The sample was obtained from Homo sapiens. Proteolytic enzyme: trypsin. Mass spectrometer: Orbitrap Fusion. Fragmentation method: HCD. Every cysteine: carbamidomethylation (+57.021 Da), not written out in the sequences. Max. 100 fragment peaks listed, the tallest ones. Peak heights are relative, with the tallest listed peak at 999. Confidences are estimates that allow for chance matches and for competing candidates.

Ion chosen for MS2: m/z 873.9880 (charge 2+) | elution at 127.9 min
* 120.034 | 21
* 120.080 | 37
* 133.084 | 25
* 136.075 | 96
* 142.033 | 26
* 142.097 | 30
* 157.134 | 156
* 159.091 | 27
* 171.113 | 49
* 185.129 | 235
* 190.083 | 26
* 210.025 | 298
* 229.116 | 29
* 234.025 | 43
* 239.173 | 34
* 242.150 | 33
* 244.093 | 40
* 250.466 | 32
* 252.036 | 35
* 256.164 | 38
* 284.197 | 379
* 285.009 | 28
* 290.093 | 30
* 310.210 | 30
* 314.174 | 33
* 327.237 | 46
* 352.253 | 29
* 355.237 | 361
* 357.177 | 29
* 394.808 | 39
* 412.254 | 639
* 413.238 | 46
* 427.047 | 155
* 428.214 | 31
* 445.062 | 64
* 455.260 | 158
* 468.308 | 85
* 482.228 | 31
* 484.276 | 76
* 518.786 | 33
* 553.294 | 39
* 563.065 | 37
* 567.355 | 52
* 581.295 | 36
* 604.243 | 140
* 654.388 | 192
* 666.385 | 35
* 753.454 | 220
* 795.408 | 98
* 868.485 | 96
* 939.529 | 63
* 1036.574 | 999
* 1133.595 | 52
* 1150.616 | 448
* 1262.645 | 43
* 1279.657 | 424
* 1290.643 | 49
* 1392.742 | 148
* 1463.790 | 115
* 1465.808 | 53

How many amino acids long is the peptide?
17 residues in total.

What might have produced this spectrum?
AIVAIENPADVSVISSR[+6.0201], confident, 99%

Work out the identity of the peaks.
{"a2+": 157.13, "internal VA": 171.11, "b2+": 185.13, "internal EN": 244.09, "b3+": 284.20, "a4+": 327.24, "b4+": 355.24, "internal IEN": 357.18, "internal VAIE": 413.24, "internal AIEN": 428.21, "y10++": 518.79, "y5+": 567.36, "y6+": 654.39, "y7+": 753.45, "y8+": 868.49, "y9+": 939.53, "y10+": 1036.57, "y11-NH3+": 1133.60, "y11+": 1150.62, "y12+": 1279.66, "y13+": 1392.74, "y14+": 1463.79}

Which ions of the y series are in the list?
y5, y6, y7, y8, y9, y10, y11, y12, y13 and y14.

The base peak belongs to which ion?
The peak at m/z 1036.574 is assigned to y10+, which represents the last 10 residues (PADVSVISSR), charge 1+.

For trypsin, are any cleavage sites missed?
Missed cleavages: none.

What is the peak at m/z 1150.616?
m/z: 1150.616 | Ion: y11+ | Description: the last 11 residues (NPADVSVISSR), charge 1+